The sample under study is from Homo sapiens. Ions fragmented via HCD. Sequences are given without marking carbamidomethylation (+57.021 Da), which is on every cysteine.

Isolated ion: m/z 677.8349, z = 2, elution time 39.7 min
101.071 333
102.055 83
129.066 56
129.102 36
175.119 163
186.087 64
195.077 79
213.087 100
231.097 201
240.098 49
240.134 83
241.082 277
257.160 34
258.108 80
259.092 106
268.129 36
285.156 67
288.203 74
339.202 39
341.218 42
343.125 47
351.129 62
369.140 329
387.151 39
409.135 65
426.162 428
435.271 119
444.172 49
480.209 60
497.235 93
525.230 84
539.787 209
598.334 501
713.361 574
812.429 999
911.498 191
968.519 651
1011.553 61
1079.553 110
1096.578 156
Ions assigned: 812.429 y6; 968.519 y8; 713.361 y5; 598.334 y4; 426.162 b4-H2O; 101.071 immonium Q; 369.140 b3-H2O; 241.082 b2-H2O; 539.787 y9-H2O²⁺; 231.097 a2; 911.498 y7; 175.119 y1; 1096.578 y9; 435.271 y3; 1079.553 y9-NH3; 259.092 b2; 525.230 b5-H2O; 102.055 a1; 258.108 int. EQ; 288.203 y2; 285.156 int. QGV; 186.087 int. QG; 240.098 int. EQ-H2O; 444.172 b4; 387.151 b3
Best hit: EEQGVVDYFLR (99%)
PTMs: none
Chemical formula: C61H91N15O20
Precursor error: -0.9 ppm
Matched intensity: 87%
Source protein: CTP synthase 1 (CTPS1, P17812)
Position in protein: 258-268
Species: Homo sapiens
Observed mass: 1353.655 Da